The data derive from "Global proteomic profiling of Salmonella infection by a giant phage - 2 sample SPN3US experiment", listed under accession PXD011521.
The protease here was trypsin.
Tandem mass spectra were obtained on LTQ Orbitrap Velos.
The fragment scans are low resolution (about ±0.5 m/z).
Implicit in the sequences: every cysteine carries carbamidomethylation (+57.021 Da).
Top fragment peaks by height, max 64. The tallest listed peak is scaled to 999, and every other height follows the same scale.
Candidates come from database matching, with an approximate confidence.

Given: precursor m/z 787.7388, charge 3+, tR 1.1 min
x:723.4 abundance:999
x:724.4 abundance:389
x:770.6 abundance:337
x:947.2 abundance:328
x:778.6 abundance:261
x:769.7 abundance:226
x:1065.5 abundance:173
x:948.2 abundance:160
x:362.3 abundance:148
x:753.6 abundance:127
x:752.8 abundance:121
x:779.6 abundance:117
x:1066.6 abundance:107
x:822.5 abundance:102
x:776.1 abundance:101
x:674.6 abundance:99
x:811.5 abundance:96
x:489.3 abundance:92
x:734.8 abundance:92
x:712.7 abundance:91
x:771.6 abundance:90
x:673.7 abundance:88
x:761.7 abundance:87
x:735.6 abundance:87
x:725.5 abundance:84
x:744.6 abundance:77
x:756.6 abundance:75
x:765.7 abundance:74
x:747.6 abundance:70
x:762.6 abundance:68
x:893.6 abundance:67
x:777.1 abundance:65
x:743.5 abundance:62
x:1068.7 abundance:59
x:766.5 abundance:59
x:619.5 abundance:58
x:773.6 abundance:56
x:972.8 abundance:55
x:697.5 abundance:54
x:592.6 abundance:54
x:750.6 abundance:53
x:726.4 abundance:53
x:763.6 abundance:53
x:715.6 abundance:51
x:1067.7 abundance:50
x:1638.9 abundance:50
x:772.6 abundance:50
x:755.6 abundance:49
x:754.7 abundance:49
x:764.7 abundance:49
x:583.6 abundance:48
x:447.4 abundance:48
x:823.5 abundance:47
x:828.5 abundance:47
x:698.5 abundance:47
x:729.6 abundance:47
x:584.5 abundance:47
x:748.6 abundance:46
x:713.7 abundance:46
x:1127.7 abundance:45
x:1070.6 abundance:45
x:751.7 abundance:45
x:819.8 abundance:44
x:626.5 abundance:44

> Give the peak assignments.
| m/z | ion |
|---|---|
| 723.4 | y7 |
| 724.4 | y7 M+1 |
| 770.6 | b14^2+ |
| 947.2 | y18^2+ |
| 1065.5 | y11 |
| 362.3 | y7^2+ |
| 1066.6 | y11 M+1 |
| 822.5 | y8 |
| 776.1 | y15^2+ |
| 674.6 | y19^3+ |
| 811.5 | b7 |
| 489.3 | y5 |
| 734.8 | b13^2+ |
| 712.7 | y20^3+ |
| 761.7 | b14-H2O^2+ |
| 893.6 | y9 |
| 972.8 | b18^2+ |
| 697.5 | b6 |
| 592.6 | b10^2+ |
| 1638.9 | b15 |
| 447.4 | y9^2+ |
| 823.5 | y8 M+1 |
| 1070.6 | b9 |
| 626.5 | y6 |

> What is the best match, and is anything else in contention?
ILNKPMNMQLLGDAVPHAGGER
Probability: 0.99

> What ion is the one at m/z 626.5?
Identity of m/z 626.5: y6 - the last 6 residues (HAGGER), charge 1+.

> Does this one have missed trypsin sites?
Zero missed sites.

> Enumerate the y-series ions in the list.
y5, y6, y7, y8, y9, y11, y15, y18, y19 and y20.

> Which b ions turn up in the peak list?
b6, b7, b9, b10, b13, b14, b15 and b18.